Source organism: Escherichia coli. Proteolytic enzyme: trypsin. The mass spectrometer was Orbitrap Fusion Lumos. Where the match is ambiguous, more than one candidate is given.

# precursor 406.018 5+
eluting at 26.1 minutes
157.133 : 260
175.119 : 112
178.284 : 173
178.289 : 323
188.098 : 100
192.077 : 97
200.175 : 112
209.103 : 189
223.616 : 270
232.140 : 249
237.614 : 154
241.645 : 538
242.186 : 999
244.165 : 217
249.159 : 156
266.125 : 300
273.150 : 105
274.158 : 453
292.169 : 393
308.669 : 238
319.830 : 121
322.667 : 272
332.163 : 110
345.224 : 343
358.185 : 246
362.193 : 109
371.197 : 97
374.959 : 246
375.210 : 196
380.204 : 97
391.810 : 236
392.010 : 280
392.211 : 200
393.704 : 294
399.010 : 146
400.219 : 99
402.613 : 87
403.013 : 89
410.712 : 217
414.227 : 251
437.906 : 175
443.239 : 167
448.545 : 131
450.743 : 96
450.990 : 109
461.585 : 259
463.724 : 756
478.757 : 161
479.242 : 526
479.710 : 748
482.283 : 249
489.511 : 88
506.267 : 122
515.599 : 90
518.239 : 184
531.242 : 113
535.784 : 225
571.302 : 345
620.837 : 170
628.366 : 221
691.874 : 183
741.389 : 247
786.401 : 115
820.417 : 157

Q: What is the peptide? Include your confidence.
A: AHQHGIAAVALHNSHHIGR - very high, 99%

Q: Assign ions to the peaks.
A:
y1	175.119
y2	232.140
y3	345.224
y4	482.283
y4++	241.645
y7	820.417
y7++	410.712
y8++	479.242
y8+++	319.830
y9++	535.784
y10++	571.302
y11++	620.837
y11+++	414.227
y12+++	437.906
y13++	691.874
y13+++	461.585
y18^5	391.810
b2	209.103
b4++	237.614
b5	531.242
b5++	266.125
b6++	322.667
b7++	358.185
b8	786.401
b8++	393.704
b9++	443.239
b10++	478.757
b15+++	515.599
p-NH3^5	402.613
y18^5 13C	392.010
y18^5 13C2	392.211